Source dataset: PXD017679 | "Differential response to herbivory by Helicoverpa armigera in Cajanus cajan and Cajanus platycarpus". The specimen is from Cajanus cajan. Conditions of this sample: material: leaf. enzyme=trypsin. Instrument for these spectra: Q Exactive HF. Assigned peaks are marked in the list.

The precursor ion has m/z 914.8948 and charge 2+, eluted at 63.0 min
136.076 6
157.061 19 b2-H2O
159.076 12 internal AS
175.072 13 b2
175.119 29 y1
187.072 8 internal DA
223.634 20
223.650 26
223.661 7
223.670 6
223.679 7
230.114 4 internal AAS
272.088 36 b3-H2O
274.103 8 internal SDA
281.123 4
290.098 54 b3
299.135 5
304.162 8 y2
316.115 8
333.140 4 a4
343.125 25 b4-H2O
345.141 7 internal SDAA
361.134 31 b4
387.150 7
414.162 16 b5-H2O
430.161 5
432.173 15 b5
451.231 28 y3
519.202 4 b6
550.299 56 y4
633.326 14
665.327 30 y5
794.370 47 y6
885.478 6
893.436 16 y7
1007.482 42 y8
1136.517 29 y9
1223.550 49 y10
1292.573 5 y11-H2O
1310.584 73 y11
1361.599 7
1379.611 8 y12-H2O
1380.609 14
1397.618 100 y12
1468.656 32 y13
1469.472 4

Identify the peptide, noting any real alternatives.
SSDAASSSENVEDVFER (99%)

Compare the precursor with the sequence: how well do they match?
Referenced to the computed m/z of 914.8952, the error is -0.5 ppm.

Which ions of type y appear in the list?
y1, y2, y3, y4, y5, y6, y7, y8, y9, y10, y11, y12 and y13.

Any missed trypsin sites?
None were missed.